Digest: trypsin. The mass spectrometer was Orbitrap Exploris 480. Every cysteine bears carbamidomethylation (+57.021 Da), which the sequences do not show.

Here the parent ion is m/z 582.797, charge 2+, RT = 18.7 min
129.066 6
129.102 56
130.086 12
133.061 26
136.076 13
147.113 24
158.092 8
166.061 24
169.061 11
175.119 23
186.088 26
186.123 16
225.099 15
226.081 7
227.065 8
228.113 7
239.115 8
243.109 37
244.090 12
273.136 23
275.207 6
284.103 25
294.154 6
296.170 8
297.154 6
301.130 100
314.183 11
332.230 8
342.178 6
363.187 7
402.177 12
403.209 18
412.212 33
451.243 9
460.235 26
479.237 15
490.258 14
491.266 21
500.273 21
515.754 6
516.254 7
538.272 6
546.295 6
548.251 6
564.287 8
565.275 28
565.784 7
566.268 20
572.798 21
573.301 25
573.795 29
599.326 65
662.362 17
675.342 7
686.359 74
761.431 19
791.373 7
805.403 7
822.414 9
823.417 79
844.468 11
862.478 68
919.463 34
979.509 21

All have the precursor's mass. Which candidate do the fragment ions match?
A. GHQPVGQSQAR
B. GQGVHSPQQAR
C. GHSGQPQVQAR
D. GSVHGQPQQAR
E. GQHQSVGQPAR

Pick B, GQGVHSPQQAR. Matches among the b and y ions: 2 for A, 13 for B, 2 for C, 4 for D and 5 for E.

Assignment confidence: 99%
Assignments:
175.12  y1
599.33  y5
686.36  y6
823.42  y7
412.21  y7++
979.51  y9
490.26  y9++
186.09  b2
243.11  b3
342.18  b4
479.24  b5
566.27  b6
791.37  b8
805.40  y7-H2O
403.21  y7-H2O++
169.06  b2-NH3
225.10  b3-H2O
226.08  b3-NH3
158.09  a2
314.18  a4
451.24  a5
538.27  a6
573.80  prec-H2O++
294.15  GVH internal